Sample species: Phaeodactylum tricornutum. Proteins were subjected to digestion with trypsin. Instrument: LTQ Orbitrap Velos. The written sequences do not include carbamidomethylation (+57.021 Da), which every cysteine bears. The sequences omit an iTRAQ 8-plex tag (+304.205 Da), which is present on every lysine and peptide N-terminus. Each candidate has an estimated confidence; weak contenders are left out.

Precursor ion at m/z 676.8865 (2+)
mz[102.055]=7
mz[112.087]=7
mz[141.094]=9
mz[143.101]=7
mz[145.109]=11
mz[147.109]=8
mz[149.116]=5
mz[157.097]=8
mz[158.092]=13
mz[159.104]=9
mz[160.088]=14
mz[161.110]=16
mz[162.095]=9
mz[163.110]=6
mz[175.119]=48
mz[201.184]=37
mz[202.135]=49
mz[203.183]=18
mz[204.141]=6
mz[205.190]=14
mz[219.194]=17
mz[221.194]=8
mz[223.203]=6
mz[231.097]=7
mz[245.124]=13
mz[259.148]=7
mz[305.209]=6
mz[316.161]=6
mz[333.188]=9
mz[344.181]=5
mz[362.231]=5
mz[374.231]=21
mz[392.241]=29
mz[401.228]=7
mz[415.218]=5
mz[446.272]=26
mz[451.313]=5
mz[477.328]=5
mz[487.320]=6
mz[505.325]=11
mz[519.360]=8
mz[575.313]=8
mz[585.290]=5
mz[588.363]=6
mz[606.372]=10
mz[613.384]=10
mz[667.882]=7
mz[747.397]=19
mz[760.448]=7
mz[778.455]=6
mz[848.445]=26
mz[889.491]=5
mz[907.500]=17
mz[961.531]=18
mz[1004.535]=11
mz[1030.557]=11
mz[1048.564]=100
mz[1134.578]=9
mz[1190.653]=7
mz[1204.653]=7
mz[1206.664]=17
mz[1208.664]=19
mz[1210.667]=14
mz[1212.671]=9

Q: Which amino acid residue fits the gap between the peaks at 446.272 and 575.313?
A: Between the peaks lies a gap of 129.041, matching glutamate (E), for which the residue mass is 129.043.

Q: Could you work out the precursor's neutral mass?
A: 1351.758 Da, the result of (m/z minus 1.00728) times 2.

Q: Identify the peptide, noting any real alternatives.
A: SLTATELASR
How sure: firm, 99%
Also possible: nothing close

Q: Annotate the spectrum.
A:
102.055 → immonium E
112.087 → immonium R-NH3
158.092 → y1-NH3
175.119 → y1
245.124 → y2-NH3
305.209 → cleaved tag
316.161 → y3-NH3
333.188 → y3
344.181 → internal TEL
392.241 → b1
415.218 → internal ATEL
446.272 → y4
477.328 → a2
487.320 → b2-H2O
505.325 → b2
575.313 → y5
588.363 → b3-H2O
606.372 → b3
667.882 → precursor-H2O^2
747.397 → y7
760.448 → b5-H2O
778.455 → b5
848.445 → y8
889.491 → b6-H2O
907.500 → b6
961.531 → y9

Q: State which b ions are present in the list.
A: b1, b2, b3, b5 and b6.

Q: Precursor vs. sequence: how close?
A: The error is -2.2 ppm relative to the theoretical m/z of 676.8880.

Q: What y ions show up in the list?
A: y1, y3, y4, y5, y7, y8 and y9.

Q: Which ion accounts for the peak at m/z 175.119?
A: m/z 175.119 is assigned as y1, that is, the last residue (R), charge 1+.